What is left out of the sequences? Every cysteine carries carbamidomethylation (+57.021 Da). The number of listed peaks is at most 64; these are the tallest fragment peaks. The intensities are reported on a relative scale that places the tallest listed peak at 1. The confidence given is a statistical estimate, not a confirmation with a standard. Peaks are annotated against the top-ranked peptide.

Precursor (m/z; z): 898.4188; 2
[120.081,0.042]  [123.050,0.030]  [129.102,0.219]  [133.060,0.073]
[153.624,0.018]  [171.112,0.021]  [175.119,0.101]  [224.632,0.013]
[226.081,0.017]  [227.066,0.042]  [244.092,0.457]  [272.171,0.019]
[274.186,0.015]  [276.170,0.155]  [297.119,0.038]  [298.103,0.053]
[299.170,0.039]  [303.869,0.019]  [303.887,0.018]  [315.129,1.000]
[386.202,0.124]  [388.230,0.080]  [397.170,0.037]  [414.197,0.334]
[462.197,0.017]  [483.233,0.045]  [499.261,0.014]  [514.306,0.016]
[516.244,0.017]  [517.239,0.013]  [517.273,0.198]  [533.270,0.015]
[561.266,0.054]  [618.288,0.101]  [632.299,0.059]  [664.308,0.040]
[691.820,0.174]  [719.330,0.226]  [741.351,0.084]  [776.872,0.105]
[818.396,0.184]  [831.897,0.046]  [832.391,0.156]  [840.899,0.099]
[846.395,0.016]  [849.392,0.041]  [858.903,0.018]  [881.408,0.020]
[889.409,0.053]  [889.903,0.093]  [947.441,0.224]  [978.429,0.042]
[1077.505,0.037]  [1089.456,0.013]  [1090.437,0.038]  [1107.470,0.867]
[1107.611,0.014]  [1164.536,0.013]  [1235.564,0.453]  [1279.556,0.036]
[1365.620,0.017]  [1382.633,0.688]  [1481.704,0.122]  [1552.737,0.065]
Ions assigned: {"175.119": "y1", "274.186": "y2", "388.230": "y3", "517.273": "y4", "632.299": "y5", "719.330": "y6", "818.396": "y7", "947.441": "y8", "1107.470": "y9", "1235.564": "y10", "618.288": "y10^2+", "1382.633": "y11", "691.820": "y11^2+", "1481.704": "y12", "741.351": "y12^2+", "1552.737": "y13", "776.872": "y13^2+", "840.899": "y14^2+", "244.092": "b2", "315.129": "b3", "414.197": "b4", "561.266": "b5", "849.392": "b7", "978.429": "b8", "1077.505": "b9", "1164.536": "b10", "1279.556": "b11", "499.261": "y4-18", "1089.456": "y9-18", "1090.437": "y9-17", "831.897": "y14-18^2+", "832.391": "y14-17^2+", "226.081": "b2-18", "227.066": "b2-17", "297.119": "b3-18", "298.103": "b3-17", "397.170": "b4-17", "386.202": "a4", "533.270": "a5", "889.409": "precursor-18^2+", "889.903": "precursor-17^2+", "171.112": "AV internal", "276.170": "FK internal", "299.170": "QAV internal", "517.239": "KCEV internal", "120.081": "immonium F"}
Possible peptides:
1. DQAVFKCEVSDENVR, probability 0.99
Elemental formula: C74H118N22O28S
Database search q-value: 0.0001
Protein match: Myosin-binding protein C, cardiac-type (MYBPC3, Q14896)
Protein positions: 560-574
Species: Homo sapiens
Measured neutral mass: 1794.823 Da

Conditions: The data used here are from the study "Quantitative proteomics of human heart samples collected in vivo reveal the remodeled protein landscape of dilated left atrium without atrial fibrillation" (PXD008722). Source organism: Homo sapiens. The peptides come from proteins digested with trypsin. The measurements used Q Exactive as the mass spectrometer and HCD for fragmentation.